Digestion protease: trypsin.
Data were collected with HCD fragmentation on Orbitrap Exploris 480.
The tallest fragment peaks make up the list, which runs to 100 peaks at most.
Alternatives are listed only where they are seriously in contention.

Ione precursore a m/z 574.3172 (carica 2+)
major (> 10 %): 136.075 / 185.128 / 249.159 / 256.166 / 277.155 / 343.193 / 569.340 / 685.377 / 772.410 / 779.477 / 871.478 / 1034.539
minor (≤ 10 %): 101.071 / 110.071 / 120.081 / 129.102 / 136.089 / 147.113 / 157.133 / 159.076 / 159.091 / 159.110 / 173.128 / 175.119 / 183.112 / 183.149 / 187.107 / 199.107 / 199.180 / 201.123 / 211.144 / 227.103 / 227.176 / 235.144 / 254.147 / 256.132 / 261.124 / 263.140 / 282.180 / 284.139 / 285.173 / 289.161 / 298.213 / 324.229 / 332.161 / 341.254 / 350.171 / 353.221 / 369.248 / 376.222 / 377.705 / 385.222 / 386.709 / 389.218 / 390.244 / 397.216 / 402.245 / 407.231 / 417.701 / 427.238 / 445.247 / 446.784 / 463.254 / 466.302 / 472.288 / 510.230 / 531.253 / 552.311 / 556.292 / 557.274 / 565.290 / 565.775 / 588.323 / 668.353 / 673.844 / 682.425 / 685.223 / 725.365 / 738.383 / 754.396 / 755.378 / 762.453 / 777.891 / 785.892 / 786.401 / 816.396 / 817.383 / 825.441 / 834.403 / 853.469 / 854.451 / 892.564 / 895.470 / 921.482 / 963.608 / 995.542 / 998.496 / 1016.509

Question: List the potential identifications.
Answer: LYVSPWLNR [very strong, 99%]

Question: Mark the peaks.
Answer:
* 136.075 = imm. Y
* 159.091 = imm. W
* 175.119 = y1
* 187.107 = int(VS)
* 235.144 = int(YV-CO)
* 249.159 = a2
* 263.140 = int(YV)
* 277.155 = b2
* 284.139 = int(PW)
* 289.161 = y2
* 332.161 = int(YVS-H2O)
* 343.193 = y5++
* 350.171 = int(YVS)
* 376.222 = b3
* 377.705 = y6-H2O++
* 385.222 = y3-NH3
* 386.709 = y6++
* 402.245 = y3
* 427.238 = y7-H2O++
* 445.247 = b4-H2O
* 463.254 = b4
* 588.323 = y4
* 668.353 = y5-NH3
* 685.377 = y5
* 754.396 = y6-H2O
* 755.378 = y6-NH3
* 772.410 = y6
* 853.469 = y7-H2O
* 854.451 = y7-NH3
* 871.478 = y7
* 1034.539 = y8
Likely also present: LAALPLPPSIR, 2+, precursor 574.36. Ions: b2 185.128, b3 256.166, b4 369.248, b5 466.302, y4 472.288, y5 569.340, y6 682.425, y7 779.477, y8 892.564